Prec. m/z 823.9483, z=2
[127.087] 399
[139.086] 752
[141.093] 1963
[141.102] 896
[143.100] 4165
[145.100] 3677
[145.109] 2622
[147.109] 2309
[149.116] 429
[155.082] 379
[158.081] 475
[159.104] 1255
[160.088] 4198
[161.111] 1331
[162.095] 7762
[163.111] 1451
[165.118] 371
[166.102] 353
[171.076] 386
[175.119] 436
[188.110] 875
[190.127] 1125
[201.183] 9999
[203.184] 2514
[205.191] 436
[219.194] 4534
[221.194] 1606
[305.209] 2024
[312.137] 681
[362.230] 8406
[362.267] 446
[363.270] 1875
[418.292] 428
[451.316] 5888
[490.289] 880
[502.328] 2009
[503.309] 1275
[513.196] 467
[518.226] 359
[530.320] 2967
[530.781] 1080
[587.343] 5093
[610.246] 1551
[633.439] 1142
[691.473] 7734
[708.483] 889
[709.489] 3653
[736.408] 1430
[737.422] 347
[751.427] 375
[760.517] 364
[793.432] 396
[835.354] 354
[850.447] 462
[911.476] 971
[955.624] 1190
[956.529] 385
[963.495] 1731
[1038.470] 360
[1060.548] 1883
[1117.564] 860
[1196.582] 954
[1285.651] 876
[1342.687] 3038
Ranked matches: {"[+304.2054]-GPAGPP[+15.9949]GGP[+15.9949]GDK[+304.2054]": "leaning"}
Measured neutral mass: 1645.882 Da
Identified fragments: 362.23 [b1], 451.32 [y1], 587.34 [b4], 530.32 [b3], 305.21 [intact tag], 502.33 [a3], 1060.55 [y8], 963.50 [y7], 736.41 [y4], 530.78 [y8^2+], 911.48 [b8], 1196.58 [b11], 1285.65 [y11], 1117.56 [y9], 850.45 [y6], 793.43 [y5]

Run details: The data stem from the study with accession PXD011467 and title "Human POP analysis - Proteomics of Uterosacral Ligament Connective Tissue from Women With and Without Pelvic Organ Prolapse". Origin (species): Homo sapiens. The sample: material: uterosacral ligament connective tissue. Peptides were produced with trypsin as the protease. The experiment used Q Exactive as its mass spectrometer.